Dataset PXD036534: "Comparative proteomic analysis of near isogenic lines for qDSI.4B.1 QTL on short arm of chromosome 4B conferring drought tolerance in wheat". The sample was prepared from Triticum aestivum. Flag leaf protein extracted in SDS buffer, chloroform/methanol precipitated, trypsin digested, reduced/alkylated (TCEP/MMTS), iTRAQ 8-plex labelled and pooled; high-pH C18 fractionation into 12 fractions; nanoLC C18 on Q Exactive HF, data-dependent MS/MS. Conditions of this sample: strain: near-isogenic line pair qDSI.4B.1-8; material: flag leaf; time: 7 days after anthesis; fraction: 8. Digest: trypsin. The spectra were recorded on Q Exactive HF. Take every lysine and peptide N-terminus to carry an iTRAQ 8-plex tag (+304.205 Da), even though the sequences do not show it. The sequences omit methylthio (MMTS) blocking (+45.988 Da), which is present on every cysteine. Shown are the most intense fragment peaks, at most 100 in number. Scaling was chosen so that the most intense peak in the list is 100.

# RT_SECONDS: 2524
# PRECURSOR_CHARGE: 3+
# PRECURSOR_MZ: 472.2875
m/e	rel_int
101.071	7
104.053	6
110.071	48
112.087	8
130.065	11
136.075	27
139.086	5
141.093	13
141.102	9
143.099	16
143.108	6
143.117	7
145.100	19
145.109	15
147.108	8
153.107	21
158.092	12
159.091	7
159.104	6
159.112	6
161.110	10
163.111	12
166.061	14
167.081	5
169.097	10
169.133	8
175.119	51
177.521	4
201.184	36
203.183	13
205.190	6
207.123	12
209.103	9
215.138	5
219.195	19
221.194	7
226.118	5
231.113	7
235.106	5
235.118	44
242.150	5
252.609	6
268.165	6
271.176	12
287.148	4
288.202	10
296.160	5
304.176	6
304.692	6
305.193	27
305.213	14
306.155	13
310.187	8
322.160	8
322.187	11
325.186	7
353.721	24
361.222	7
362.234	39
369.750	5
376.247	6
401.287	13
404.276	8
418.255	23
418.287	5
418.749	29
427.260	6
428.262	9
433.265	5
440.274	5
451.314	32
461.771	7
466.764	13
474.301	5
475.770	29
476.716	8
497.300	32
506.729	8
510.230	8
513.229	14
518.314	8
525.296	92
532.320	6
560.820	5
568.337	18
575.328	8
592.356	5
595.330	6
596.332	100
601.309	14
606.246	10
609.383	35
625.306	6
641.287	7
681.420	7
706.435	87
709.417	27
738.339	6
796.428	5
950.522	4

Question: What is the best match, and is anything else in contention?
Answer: GYALPHAILR [99%]

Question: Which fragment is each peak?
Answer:
* 110.07 = imm(H)
* 112.09 = imm(R-NH3)
* 136.08 = imm(Y)
* 158.09 = y(1)-NH3
* 175.12 = y(1)
* 207.12 = int(PH-CO)
* 209.10 = int(HA)
* 235.11 = int(YA)
* 235.12 = int(PH)
* 271.18 = y(2)-NH3
* 288.20 = y(2)
* 305.19 = y(5)++
* 305.21 = whole tag
* 306.16 = int(PHA)
* 322.19 = int(HAI)
* 353.72 = y(6)++
* 362.23 = b(1)
* 401.29 = y(3)
* 497.30 = a(2)
* 525.30 = b(2)
* 532.32 = int(PHAIL)
* 568.34 = a(3)
* 592.36 = y(5)-NH3
* 596.33 = b(3)
* 609.38 = y(5)
* 681.42 = a(4)
* 706.44 = y(6)
* 709.42 = b(4)